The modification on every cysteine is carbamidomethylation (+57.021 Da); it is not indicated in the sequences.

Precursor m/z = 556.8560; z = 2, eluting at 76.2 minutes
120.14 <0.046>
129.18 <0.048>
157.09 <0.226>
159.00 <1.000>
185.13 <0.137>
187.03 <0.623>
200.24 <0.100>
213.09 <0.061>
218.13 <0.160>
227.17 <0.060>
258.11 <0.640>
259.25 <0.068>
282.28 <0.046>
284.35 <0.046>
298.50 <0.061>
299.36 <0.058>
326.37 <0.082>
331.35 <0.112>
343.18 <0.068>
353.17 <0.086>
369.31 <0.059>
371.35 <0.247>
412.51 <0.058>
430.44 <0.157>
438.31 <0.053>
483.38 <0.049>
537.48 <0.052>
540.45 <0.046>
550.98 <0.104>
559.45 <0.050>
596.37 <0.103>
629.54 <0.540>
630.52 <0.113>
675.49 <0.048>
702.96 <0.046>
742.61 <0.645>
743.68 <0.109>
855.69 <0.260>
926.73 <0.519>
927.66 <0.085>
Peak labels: 129.18 = y1-H2O; 187.03 = b2; 200.24 = y2-H2O; 218.13 = y2; 258.11 = b3; 331.35 = y3; 371.35 = b4; 412.51 = y4-H2O; 430.44 = y4; 537.48 = b6-H2O; 540.45 = y5-H2O; 629.54 = y6; 630.52 = y6 13C; 742.61 = y7; 743.68 = y7 13C; 855.69 = y8; 926.73 = y9; 927.66 = y9 13C
Best candidate: SVALLAQVLAK
Reliability: 0.99
Could also be: -
PTMs: none
Molecular formula: C51H93N13O14
Mass error: +0.9 ppm
Bond coverage: 7 of 10
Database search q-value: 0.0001
Neutral mass: 1111.697 Da
Order taken from the database: S1-V2, A6-Q7, A10-K11

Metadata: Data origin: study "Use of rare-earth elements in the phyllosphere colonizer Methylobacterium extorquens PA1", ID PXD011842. The sample was prepared from Methylorubrum extorquens PA1. Experimental condition: strain: PA1; material: bacterial cells. Digestion was done with trypsin. Fragmentation was carried out by HCD, with Orbitrap Fusion as the instrument. Fragments were measured at unit resolution, so match them within 0.5 m/z.